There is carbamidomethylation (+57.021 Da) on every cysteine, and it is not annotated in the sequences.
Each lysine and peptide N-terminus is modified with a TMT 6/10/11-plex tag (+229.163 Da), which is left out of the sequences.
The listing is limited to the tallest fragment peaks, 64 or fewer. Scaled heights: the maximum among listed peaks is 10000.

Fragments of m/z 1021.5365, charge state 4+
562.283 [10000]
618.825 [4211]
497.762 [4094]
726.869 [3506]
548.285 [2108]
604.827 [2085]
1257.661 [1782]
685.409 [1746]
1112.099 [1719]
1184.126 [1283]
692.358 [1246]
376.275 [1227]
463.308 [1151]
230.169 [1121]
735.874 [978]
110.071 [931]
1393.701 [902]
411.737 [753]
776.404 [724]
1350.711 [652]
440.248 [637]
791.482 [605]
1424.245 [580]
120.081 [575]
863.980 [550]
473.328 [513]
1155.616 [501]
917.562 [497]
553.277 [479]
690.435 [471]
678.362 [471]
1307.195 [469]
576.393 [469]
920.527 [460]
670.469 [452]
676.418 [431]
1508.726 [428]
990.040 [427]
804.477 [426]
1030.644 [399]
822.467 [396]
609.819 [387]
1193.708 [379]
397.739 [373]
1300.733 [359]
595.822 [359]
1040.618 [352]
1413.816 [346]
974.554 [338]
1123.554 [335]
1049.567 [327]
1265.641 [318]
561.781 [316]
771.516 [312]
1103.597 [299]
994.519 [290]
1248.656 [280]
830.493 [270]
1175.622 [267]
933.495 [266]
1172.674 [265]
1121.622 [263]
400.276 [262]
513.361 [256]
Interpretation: AVIGDHGDEIFSVFGSPFLKDGASEEETNLSK (0.99)
Calculated mass: 4082.1093 Da | Explained intensity: 80% | Protein match: Carboxylesterase 1D (Ces1d, Q8VCT4) | Location: 461-492 | Observed mass: 4082.117 Da
Peak identities:
m/z 376.275: y1
m/z 463.308: y2
m/z 576.393: y3
m/z 690.435: y4
m/z 791.482: y5
m/z 920.527: y6
m/z 1049.567: y7
m/z 1265.641: y9
m/z 1393.701: y11
m/z 1508.726: y12
m/z 933.495: y13++
m/z 990.040: y14++
m/z 1112.099: y16++
m/z 1155.616: y17++
m/z 1184.126: y18++
m/z 1257.661: y19++
m/z 1307.195: y20++
m/z 1350.711: y21++
m/z 1424.245: y22++
m/z 400.276: b2
m/z 513.361: b3
m/z 685.409: b5
m/z 822.467: b6
m/z 411.737: b6++
m/z 440.248: b7++
m/z 994.519: b8
m/z 497.762: b8++
m/z 1123.554: b9
m/z 562.283: b9++
m/z 618.825: b10++
m/z 692.358: b11++
m/z 735.874: b12++
m/z 1175.622: y18-NH3++
m/z 1248.656: y19-H2O++
m/z 553.277: b9-H2O++
m/z 609.819: b10-H2O++
m/z 726.869: b12-H2O++
m/z 776.404: b13-H2O++
m/z 830.493: internal-PFLKD
m/z 110.071: Imm-H
m/z 120.081: Imm-F
m/z 230.169: whole tag

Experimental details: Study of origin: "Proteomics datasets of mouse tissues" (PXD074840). Sample organism: Mus musculus. Conditions of this sample: strain: C57BL/6N; sex: male and female mixed in TMT set. Enzymatic digestion was performed using trypsin. Recorded with HCD fragmentation (instrument: Orbitrap Exploris 240).